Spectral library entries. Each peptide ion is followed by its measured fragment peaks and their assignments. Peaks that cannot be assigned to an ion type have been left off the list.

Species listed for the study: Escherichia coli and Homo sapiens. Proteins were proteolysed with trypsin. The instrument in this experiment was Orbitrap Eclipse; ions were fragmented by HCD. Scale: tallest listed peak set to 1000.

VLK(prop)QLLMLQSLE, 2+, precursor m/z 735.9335
ion 882.547: 1000 (b7), ion 751.508: 846 (b6), ion 638.423: 530 (b5), ion 148.060: 472 (y1)
ion 311.171: 438 (internal LQS-H2O), ion 397.281: 431 (b3), ion 261.144: 413 (y2), ion 426.271: 301 (internal LK(prop)Q)
ion 995.631: 284 (b8), ion 329.182: 256 (internal LQS), ion 525.340: 229 (b4), ion 185.164: 220 (a2)
ion 104.053: 201 (M immonium), ion 539.356: 188 (internal LK(prop)QL), ion 458.224: 157 (y4-H2O), ion 243.134: 156 (y2-H2O)
ion 101.071: 150 (Q immonium), ion 373.190: 149 (internal MLQ), ion 596.860: 149 (b10-H2O++), ion 476.235: 129 (y4)
ion 355.234: 128 (internal QLL), ion 348.176: 122 (y3), ion 213.159: 106 (b2), ion 358.216: 104 (internal LLM)
ion 498.322: 95 (b8++), ion 589.320: 93 (y5)
Probability: 90%

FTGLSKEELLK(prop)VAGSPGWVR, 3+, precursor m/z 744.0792
ion 829.431: 1000 (y8), ion 758.395: 686 (y7), ion 928.500: 633 (y9), ion 201.123: 325 (internal LS)
ion 1118.609: 318 (b10), ion 614.341: 266 (y5), ion 175.119: 261 (y1), ion 120.080: 244 (F immonium)
ion 1005.526: 155 (b9), ion 1112.619: 153 (y10), ion 651.869: 120 (b11++), ion 701.377: 112 (y6)
ion 1302.730: 98 (b11), ion 159.091: 89 (W immonium), ion 221.128: 87 (a2), ion 216.098: 83 (internal AGS)
ion 892.441: 76 (b8), ion 173.128: 76 (internal LS-CO), ion 249.123: 72 (b2), ion 228.134: 70 (internal VAG)
Probability: 90%